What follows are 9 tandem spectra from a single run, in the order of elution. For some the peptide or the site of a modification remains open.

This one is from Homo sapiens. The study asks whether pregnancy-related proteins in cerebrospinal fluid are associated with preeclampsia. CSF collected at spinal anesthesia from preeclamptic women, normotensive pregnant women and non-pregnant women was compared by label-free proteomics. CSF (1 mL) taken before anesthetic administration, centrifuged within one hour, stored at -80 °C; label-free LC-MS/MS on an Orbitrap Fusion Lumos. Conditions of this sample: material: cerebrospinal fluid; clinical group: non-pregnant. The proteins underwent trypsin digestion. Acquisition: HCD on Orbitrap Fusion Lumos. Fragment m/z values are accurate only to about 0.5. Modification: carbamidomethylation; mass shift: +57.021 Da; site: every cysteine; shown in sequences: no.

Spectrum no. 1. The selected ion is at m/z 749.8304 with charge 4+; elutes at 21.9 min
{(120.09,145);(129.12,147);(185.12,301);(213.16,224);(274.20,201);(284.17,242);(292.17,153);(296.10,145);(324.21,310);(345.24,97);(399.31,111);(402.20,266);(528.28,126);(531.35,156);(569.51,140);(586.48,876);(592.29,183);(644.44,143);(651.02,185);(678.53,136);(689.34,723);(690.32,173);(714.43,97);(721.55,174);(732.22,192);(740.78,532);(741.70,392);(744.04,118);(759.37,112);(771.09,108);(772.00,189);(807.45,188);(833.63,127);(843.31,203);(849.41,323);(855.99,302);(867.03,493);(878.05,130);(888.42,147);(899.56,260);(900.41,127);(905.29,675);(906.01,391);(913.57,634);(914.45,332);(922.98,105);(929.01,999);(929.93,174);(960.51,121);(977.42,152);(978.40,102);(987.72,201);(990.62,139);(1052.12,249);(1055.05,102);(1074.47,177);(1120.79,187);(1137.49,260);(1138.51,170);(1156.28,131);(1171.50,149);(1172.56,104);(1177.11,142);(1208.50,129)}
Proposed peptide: DPADASEAHESSSRGEAGAPGEEDIQ[Deamidated]GPTK
Estimated probability: 0.98
PTMs: deamidation on Q26; Calculated monoisotopic mass: 2995.2915 Da; Organism: Homo sapiens; Stretches of unproven order: D1-P2, S6-E7, S11-A17, P28-K30
Peak assignments: 345.24: y3; 402.20: y4; 531.35: y5; 644.44: y6; 759.37: y7; 888.42: y8; 1074.47: y10; 1171.50: y11; 586.48: y11 2+; 987.72: y20 2+; 1052.12: y21 2+; 1120.79: y22 2+; 1156.28: y23 2+; 843.31: y25 3+; 867.03: y26 3+; 905.29: y27 3+; 929.01: y28 3+; 213.16: b2; 284.17: b3; 399.31: b4; 849.41: b17 2+; 878.05: b18 2+; 913.57: b19 2+; 990.62: b21 2+; 1055.05: b22 2+; 1177.11: b24 2+; 129.12: y1-H2O; 185.12: a2; 1172.56: y11 13C

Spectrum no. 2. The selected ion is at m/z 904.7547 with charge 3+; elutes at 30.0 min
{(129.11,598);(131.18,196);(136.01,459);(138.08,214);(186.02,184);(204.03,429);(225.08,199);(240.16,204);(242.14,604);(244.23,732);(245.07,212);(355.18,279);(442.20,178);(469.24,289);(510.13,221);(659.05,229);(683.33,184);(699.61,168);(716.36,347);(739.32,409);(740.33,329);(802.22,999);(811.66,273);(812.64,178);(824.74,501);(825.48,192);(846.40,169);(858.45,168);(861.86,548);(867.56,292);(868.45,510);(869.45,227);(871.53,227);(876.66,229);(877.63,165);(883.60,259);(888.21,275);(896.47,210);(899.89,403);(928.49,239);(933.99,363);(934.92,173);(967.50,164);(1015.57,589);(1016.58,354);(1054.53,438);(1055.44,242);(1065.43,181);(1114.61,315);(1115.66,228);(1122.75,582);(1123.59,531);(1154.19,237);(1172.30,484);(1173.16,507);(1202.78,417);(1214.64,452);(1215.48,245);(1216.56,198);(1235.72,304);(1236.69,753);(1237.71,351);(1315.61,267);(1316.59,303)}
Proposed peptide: IQKVDVYDEGSYTCSVQ[Deamidated]TQHEPK
Estimated probability: 0.70
Next best: IQKVDVYDEGSYTCSVQTQ[Deamidated]HEPK (0.30)
Too few site-determining ions to place the modification firmly.
Organism: Homo sapiens
Peak assignments for the leading candidate: 244.23: y2; 739.32: y6; 868.45: y7; 967.50: y8; 1054.53: y9; 1214.64: y10; 1315.61: y11; 876.66: y15 2+; 933.99: y16 2+; 1015.57: y17 2+; 1065.43: y18 2+; 1122.75: y19 2+; 1172.30: y20 2+; 824.74: y21 3+; 242.14: b2; 469.24: b4; 683.33: b6; 846.40: b7; 699.61: b12 2+; 129.11: y1-H2O; 355.18: y3-H2O; 225.08: b2-NH3; 136.01: imm. Y; 869.45: y7 13C; 1055.44: y9 13C; 1215.48: y10 13C

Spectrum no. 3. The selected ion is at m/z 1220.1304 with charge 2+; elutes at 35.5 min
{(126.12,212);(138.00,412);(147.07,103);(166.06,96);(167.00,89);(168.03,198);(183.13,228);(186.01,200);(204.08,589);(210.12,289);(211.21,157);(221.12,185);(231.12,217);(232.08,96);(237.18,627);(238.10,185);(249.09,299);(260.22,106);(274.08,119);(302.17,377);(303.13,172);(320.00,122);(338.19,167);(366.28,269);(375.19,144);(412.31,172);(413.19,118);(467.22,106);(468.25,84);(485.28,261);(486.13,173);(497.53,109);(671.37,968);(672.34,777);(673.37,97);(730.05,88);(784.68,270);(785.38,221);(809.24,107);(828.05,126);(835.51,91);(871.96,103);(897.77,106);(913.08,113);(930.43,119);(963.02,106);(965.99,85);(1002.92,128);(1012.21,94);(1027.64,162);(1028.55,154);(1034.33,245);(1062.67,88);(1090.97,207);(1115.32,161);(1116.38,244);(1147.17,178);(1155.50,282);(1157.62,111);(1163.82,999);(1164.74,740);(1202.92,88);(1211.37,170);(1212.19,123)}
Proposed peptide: LPPTTTCQQ[Deamidated]QKEELLPAQDIK
Estimated probability: 0.40
Next best: LPPTTTCQ[Deamidated]QQKEELLPAQDIK (0.25); LPPTTTCQQQ[Deamidated]KEELLPAQDIK (0.15); LPPTTTCQQQKEELLPAQ[Deamidated]DIK (0.10)
Too few site-determining ions to place the modification firmly.
Organism: Homo sapiens
Peak assignments for the leading candidate: 147.07: y1; 260.22: y2; 375.19: y3; 671.37: y6; 784.68: y7; 897.77: y8; 1155.50: y10; 1115.32: y19 2+; 1163.82: y20 2+; 485.28: y4-H2O; 183.13: a2; 1211.37: parent-H2O 2+

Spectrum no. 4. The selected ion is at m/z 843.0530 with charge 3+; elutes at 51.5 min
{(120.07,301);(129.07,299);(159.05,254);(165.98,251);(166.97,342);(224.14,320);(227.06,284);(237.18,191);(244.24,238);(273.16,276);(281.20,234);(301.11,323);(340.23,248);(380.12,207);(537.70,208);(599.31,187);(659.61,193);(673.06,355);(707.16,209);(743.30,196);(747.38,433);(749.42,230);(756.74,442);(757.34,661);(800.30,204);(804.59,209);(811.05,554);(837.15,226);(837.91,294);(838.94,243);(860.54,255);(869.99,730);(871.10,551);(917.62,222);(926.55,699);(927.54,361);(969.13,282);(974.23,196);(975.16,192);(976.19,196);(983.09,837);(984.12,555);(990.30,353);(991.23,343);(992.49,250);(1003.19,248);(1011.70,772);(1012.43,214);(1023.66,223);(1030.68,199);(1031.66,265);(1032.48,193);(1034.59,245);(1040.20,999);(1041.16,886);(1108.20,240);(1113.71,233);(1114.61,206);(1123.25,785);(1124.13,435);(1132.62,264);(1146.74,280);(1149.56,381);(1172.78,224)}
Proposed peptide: EWMTQQTEHN[Deamidated]KEKTESGTHPK
Estimated probability: 0.30
Next best: EWMTQQ[Deamidated]TEHNKEKTESGTHPK (0.10)
Too few site-determining ions to place the modification firmly.
Peak assignments for the leading candidate: 244.24: y2; 1113.71: y10; 747.38: y13 2+; 926.55: y16 2+; 990.30: y17 2+; 800.30: y20 3+; 1034.59: b8; 1023.66: b17 2+; 129.07: y1-H2O; 227.06: y2-NH3; 917.62: y16-H2O 2+; 159.05: imm. W; 1114.61: y10 13C

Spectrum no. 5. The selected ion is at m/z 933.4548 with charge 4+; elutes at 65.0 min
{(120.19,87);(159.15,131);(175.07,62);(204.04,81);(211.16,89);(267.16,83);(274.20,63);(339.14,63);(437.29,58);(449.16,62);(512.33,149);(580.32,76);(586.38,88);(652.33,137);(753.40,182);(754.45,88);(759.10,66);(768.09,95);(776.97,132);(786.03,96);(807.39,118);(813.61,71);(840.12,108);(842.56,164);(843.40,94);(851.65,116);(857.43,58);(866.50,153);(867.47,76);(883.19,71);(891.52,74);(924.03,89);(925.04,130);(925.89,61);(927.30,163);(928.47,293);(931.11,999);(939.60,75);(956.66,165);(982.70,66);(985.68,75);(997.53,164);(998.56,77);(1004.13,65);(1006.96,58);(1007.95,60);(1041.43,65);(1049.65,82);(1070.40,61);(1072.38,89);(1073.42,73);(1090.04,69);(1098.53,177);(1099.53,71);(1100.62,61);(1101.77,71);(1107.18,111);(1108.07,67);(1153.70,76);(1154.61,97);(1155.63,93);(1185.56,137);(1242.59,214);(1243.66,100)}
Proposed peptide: EHSLIKPYQGVGSSSMPLWDFQGSTMLTSQYVR with an M+1 precursor
Estimated probability: 0.80
Next best: EHSLIKPYQGVGSSSMPLWDFQ[Deamidated]GSTMLTSQYVR (0.05)
Organism: Homo sapiens
Peak assignments for the leading candidate: 175.07: y1; 274.20: y2; 437.29: y3; 652.33: y5; 753.40: y6; 866.50: y7; 997.53: y8; 1098.53: y9; 1185.56: y10; 1242.59: y11; 267.16: b2; 580.32: b5; 1153.70: b10; 786.03: b15 2+; 851.65: b16 2+; 956.66: b18 2+; 1049.65: b19 2+; 1107.18: b20 2+; 449.16: b4-H2O; 842.56: b16-H2O 2+; 120.19: imm. F; 159.15: imm. W; 754.45: y6 13C; 867.47: y7 13C; 998.56: y8 13C; 1099.53: y9 13C; 1243.66: y11 13C

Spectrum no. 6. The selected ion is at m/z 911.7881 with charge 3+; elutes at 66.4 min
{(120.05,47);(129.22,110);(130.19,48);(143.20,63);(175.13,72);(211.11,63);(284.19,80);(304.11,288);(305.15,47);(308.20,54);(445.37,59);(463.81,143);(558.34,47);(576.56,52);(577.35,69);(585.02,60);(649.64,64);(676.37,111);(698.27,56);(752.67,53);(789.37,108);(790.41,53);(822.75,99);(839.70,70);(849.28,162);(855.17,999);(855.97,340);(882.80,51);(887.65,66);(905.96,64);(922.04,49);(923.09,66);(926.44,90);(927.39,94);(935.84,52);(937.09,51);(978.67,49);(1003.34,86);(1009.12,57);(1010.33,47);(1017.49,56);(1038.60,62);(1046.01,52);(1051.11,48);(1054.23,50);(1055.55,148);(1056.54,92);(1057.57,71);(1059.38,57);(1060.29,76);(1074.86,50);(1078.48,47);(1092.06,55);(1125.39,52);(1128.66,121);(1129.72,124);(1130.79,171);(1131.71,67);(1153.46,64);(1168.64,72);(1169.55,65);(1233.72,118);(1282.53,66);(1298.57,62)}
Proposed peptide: GLPPLHIYWMN[Deamidated]IELEHIEQDER
Estimated probability: 0.35
Next best: GLPPLHIYWMNIELEHIEQDER with an M+1 precursor (0.15); GLPPLHIYWMNIELEHIEQ[Deamidated]DER (0.05)
Peak assignments for the leading candidate: 175.13: y1; 304.11: y2; 676.37: y5; 789.37: y6; 926.44: y7; 463.81: y7 2+; 1055.55: y8; 1168.64: y9; 922.04: y14 2+; 1003.34: y15 2+; 1060.29: y16 2+; 1128.66: y17 2+; 1233.72: y19 2+; 822.75: y19 3+; 855.17: y20 3+; 308.20: b6 2+; 849.28: y20-H2O 3+; 143.20: a2; 905.96: parent-H2O 3+; 790.41: y6 13C; 1056.54: y8 13C; 1169.55: y9 13C

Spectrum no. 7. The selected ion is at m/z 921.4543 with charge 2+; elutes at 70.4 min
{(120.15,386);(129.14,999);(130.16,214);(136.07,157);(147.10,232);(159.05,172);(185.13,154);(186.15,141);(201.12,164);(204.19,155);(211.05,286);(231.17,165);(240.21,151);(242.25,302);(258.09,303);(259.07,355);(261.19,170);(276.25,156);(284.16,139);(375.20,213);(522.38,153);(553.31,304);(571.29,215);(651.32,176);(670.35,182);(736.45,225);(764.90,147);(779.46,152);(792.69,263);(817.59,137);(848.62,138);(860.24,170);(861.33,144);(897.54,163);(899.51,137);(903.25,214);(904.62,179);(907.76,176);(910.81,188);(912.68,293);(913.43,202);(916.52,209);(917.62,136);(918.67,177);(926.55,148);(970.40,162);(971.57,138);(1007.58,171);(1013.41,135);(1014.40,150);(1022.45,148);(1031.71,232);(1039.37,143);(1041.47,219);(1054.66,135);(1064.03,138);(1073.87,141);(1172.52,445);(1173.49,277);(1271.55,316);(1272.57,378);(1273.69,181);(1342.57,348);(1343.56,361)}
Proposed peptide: EQ[Deamidated]LKAVMDDFAAFVEK
Estimated probability: 0.95
PTMs: deamidation on Q2; Calculated monoisotopic mass: 1840.8917 Da; Organism: Homo sapiens; Stretches of unproven order: E1-Q2, L3-K4, D9-A12
Peak assignments: 147.10: y1; 276.25: y2; 375.20: y3; 522.38: y4; 926.55: y8; 1041.47: y9; 1172.52: y10; 1271.55: y11; 1342.57: y12; 792.69: y14 2+; 259.07: b2; 571.29: b5; 670.35: b6; 916.52: b8; 129.14: y1-H2O; 258.09: y2-H2O; 553.31: b5-H2O; 1013.41: b9-H2O; 1014.40: b9-NH3; 231.17: a2; 912.68: parent-H2O 2+; 120.15: imm. F; 917.62: b8 13C; 1173.49: y10 13C; 1343.56: y12 13C

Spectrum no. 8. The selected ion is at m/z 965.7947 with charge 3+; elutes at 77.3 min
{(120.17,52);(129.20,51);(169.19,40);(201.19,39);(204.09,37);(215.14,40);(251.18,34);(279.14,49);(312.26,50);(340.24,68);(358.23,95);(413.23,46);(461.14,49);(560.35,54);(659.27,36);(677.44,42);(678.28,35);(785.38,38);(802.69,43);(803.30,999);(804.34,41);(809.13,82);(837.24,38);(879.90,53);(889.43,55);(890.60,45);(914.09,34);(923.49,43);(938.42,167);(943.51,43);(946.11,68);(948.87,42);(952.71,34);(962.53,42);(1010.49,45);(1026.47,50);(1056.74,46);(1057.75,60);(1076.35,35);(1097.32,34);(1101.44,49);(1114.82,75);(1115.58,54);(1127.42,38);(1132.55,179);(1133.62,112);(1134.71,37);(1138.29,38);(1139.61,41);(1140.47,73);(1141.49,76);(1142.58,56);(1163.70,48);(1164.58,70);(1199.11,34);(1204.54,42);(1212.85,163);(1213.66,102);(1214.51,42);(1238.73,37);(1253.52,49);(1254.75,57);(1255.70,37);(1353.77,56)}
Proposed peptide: ELDLPVDLDDISEADLDHPDLFQNR with an M+1 precursor
Estimated probability: 0.90
PTMs: none; Calculated monoisotopic mass: 2893.3618 Da; Organism: Homo sapiens; Stretches of unproven order: E1-D3, P5-V6, D7-D9, D10-I11, E13-D15, P19-D20, L21-R25
Peak assignments: 677.44: y5; 889.43: y7; 1026.47: y8; 1141.49: y9; 1254.75: y10; 785.38: y13 2+; 1114.82: y19 2+; 1212.85: y21 2+; 809.13: y21 3+; 358.23: b3; 1010.49: b9; 1238.73: b11; 340.24: b3-H2O; 215.14: a2; 120.17: imm. F; 1142.58: y9 13C; 1255.70: y10 13C

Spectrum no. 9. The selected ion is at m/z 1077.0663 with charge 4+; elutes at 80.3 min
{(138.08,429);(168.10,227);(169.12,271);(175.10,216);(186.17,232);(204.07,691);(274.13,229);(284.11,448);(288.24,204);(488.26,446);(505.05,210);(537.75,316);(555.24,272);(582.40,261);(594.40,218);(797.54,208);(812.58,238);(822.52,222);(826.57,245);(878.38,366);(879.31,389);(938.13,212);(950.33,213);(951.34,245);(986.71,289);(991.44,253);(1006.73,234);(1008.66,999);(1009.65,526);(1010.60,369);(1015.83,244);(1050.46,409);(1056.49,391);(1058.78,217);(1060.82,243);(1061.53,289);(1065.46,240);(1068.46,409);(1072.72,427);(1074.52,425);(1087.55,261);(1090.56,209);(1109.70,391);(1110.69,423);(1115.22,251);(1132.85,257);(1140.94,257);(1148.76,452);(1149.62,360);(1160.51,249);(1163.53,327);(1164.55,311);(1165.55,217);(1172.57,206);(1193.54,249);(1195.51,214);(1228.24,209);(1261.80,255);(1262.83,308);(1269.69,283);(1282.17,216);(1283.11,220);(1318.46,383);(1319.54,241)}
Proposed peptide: TRYEDVNPVLLSGPEAPWRDPELLEGTCTPVQLVALIR with an M+1 precursor
Estimated probability: 0.90
PTMs: only the fixed ones; Calculated monoisotopic mass: 4303.2311 Da; Organism: Homo sapiens; Stretches of unproven order: T1-N7, L11-A16, P17-W18, R19-D20, P21-E22, L24-T27, P30-V31, Q32-L36
Peak assignments: 175.10: y1; 288.24: y2; 812.58: y7; 1008.66: y9; 505.05: y9 2+; 1109.70: y10; 1269.69: y11; 1140.94: y20 2+; 1282.17: y22 2+; 1110.69: y30 3+; 878.38: b7; 488.26: b8 2+; 1074.52: b9; 537.75: b9 2+; 594.40: b10 2+; 1148.76: b20 2+; 1261.80: b22 2+; 1318.46: b23 2+; 1056.49: b9-H2O; 1009.65: y9 13C